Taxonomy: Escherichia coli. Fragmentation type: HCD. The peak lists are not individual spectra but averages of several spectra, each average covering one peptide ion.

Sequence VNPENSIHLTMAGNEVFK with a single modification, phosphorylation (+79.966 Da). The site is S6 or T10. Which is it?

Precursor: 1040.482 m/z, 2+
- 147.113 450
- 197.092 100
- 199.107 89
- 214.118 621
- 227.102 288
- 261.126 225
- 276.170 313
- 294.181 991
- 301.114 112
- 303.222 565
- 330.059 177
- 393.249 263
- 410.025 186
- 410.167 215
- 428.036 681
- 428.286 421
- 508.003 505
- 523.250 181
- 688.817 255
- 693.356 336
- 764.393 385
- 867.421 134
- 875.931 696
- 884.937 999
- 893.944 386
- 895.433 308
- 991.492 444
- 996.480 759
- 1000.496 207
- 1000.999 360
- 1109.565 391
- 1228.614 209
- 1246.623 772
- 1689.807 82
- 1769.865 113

A modification at S6 accounts for y9 at 996.480, y10 at 1109.565 and y11 at 1246.623, whereas one at T10 does not. The modification sits at S6, so the peptide is VNPENS[Phospho]IHLTMAGNEVFK.

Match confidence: confident, 99%
Fragment ions: y1 (147.113), y2 (294.181), y3 (393.249), y6 (693.356), y7 (764.393), y8 (895.433), y9 (996.480), y10 (1109.565), y11 (1246.623), b2 (214.118), y2-18 (276.170), y11-18 (1228.614), y16-98(2+) (884.937), b2-17 (197.092), precursor-98(2+) (991.492), int PE-28 (199.107), int PE (227.102), int GNE (301.114)